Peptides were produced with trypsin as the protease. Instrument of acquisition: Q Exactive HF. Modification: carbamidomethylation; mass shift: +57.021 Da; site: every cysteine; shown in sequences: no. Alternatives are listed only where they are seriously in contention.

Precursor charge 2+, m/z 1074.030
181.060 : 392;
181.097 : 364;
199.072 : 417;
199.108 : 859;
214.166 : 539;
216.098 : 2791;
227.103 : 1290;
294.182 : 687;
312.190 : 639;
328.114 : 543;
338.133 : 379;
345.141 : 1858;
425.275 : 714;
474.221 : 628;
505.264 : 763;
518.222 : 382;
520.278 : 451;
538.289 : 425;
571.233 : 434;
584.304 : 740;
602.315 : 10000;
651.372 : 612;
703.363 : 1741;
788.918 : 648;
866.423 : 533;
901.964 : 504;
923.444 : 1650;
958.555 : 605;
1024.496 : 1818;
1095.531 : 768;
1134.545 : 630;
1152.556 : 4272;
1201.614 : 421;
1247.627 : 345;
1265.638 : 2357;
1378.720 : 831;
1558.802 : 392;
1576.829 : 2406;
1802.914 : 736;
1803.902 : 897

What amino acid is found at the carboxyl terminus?
Residue: lysine (K).

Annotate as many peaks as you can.
505.264 y5, 602.315 y6 +P, 703.363 y7 +T, 866.423 y8 +Y, 923.444 y9 +G, 1024.496 y10 +T, 1095.531 y11 +A, 1152.556 y12 +G, 1265.638 y13 +L, 1378.720 y14 +L, 1576.829 y16 +PT, 788.918 y16 2+, 1802.914 y18 +PE, 901.964 y18 2+, 216.098 b2 +SQ, 345.141 b3 +E, 571.233 b5 +PE, 584.304 y6-H2O, 1134.545 y12-H2O, 1247.627 y13-H2O, 1558.802 y16-H2O, 199.072 b2-NH3, 328.114 b3-NH3, 181.097 int PT-H2O, 199.108 int PT, 227.103 int EP, 294.182 int PTL-H2O, 312.190 int PTL, 425.275 int PTLL, 538.289 int PEPTL, 651.372 int PEPTLL, 1803.902 y18 13C

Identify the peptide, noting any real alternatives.
SQEPEPTLLGATGYTPPSSSK (confidence 99%)